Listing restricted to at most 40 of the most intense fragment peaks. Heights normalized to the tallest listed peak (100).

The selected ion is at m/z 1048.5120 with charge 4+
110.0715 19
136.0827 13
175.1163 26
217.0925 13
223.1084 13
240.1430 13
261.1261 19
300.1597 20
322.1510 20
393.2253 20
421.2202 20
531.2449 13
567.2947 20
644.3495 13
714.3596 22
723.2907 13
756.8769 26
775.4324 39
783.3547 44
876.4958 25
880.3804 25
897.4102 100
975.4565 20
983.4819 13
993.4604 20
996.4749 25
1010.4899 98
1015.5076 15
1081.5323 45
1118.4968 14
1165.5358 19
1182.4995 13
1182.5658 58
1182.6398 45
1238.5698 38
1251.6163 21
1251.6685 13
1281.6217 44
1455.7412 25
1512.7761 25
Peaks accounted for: 110.0715 [immonium H], 175.1163 [y1], 261.1261 [int(M[Oxidation]L)], 322.1510 [int(PSH)], 393.2253 [y3], 421.2202 [int(PSHV)], 567.2947 [y5], 756.8769 [b14²⁺], 775.4324 [b8], 783.3547 [y7], 876.4958 [b9], 880.3804 [y8-NH3], 897.4102 [y8], 993.4604 [y9-NH3], 1010.4899 [y9], 1081.5323 [y10], 1165.5358 [y11-NH3], 1182.5658 [y11], 1251.6163 [b12], 1281.6217 [y12], 1512.7761 [b14]
Ranked matches:
#1 AALPSHVVTM[Oxidation]LDNFPTNLHPM[Oxidation]SQFSAAVTALNSESSFAR	very likely, 90%
Mods: oxidation on M10 and oxidation on M21
Calculated mass: 4190.0201 Da
Cleavages seen: 13 of 38
Stretches of unproven order: A1-V8, M10-D12, N13-F14, P15-A27, S33-E34, F37-A38

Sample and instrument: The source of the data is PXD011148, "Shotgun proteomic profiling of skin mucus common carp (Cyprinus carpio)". Species sampled: Cyprinus carpio. Experimental condition: material: skin mucus; treatment: Ichthyophthirius multifiliis exposure by cohabitation; time: 9 days post-exposure; group: exposed 9 days. Enzyme: trypsin. Instrument for these spectra: TripleTOF 5600.